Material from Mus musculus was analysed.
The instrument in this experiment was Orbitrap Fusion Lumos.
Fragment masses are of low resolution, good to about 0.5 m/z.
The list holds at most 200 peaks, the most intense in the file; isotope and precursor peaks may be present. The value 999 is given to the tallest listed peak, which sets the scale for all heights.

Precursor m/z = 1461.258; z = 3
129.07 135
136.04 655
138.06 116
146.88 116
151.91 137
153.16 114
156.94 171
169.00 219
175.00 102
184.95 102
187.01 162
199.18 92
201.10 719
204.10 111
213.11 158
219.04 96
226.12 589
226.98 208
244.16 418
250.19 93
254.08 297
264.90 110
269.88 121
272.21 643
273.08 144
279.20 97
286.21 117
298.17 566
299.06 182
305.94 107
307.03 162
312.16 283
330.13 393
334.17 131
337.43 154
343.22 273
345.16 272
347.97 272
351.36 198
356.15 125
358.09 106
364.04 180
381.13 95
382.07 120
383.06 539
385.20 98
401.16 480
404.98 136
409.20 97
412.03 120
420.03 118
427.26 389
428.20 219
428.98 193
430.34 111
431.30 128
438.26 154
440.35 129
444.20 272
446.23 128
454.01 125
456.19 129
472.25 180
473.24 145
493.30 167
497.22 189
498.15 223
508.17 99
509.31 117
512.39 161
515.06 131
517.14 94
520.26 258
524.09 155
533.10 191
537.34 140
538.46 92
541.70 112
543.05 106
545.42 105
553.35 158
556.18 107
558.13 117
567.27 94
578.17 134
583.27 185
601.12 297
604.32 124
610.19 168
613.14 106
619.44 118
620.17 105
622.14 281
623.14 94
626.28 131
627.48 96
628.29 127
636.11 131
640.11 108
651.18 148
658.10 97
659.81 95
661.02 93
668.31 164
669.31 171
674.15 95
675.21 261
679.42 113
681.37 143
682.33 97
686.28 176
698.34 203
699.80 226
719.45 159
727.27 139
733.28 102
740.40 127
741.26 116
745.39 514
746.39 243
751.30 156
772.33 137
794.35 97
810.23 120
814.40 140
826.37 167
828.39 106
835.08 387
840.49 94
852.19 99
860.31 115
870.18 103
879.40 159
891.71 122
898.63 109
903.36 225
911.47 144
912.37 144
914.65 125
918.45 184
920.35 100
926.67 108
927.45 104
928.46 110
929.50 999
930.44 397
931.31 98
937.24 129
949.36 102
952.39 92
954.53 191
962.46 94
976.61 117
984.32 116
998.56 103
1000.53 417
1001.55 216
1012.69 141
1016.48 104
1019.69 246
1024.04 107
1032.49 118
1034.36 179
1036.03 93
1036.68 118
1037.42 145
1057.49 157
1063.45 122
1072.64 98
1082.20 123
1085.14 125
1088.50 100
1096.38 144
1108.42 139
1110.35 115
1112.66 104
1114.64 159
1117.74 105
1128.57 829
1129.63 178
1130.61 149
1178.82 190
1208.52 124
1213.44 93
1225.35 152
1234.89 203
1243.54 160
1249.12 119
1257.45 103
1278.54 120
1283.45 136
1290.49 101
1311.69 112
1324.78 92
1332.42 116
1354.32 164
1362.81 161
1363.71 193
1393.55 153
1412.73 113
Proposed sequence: unknown
Neutral mass: 4380.752 Da